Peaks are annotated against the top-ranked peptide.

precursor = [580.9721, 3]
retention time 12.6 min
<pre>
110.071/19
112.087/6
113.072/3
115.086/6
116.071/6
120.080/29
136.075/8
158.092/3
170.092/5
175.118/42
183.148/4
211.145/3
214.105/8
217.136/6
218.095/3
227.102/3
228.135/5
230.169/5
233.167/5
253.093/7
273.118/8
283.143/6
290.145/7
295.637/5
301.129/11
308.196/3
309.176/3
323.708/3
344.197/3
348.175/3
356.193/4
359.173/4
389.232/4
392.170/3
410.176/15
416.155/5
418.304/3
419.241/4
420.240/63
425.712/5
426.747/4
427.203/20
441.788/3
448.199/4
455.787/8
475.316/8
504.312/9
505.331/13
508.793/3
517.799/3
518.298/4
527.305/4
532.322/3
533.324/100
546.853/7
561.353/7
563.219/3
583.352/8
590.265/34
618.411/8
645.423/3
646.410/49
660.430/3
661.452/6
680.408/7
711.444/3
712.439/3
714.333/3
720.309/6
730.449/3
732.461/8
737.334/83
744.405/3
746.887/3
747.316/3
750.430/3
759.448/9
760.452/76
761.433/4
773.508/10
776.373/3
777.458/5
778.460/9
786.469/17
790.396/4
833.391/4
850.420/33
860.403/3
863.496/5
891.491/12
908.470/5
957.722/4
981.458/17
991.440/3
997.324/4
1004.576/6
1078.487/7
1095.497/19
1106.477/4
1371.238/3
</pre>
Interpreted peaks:
| m/z | ion |
|---|---|
| 175.118 | y1+ |
| 290.145 | y2+ |
| 427.203 | y3+ |
| 214.105 | y3++ |
| 590.265 | y4+ |
| 295.637 | y4++ |
| 737.334 | y5+ |
| 850.420 | y6+ |
| 425.712 | y6++ |
| 981.458 | y7+ |
| 1095.497 | y8+ |
| 420.240 | b1+ |
| 533.324 | b2+ |
| 646.410 | b3+ |
| 760.452 | b4+ |
| 891.491 | b5+ |
| 1004.576 | b6+ |
| 158.092 | y1-NH3+ |
| 273.118 | y2-NH3+ |
| 410.176 | y3-NH3+ |
| 720.309 | y5-NH3+ |
| 833.391 | y6-NH3+ |
| 505.331 | a2+ |
| 618.411 | a3+ |
| 863.496 | a5+ |
| 228.135 | IN internal |
| 253.093 | HD internal |
| 301.129 | YH internal |
| 359.173 | INM internal |
| 416.155 | YHD internal |
| 448.199 | FYH internal |
| 110.071 | imm. H |
| 112.087 | imm. R-NH3 |
| 120.080 | imm. F |
| 136.075 | imm. Y |
Call: (tmtpro)-DIINMLFYHDR (0.99)
Modifications: a TMTpro tag on the N-terminus
Formula: C73[13C]7H122N18[15N]2O21S
Calculated monoisotopic mass: 1739.8990 Da
Precursor mass error: -2.6 ppm
Explained intensity: 71%
Bond coverage: 10 of 10
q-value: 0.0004
Neutral mass: 1739.894 Da
Order not fixed by the main ion series: none

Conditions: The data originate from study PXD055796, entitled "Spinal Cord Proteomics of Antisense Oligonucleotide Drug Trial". The sample under study is from Homo sapiens. Sample details: run type: fraction series; material: spinal cord tissue; extract: high-pH reversed-phase peptide fraction; fraction: 23. The protease here was trypsin. Fragmentation: HCD; instrument: Orbitrap Astral.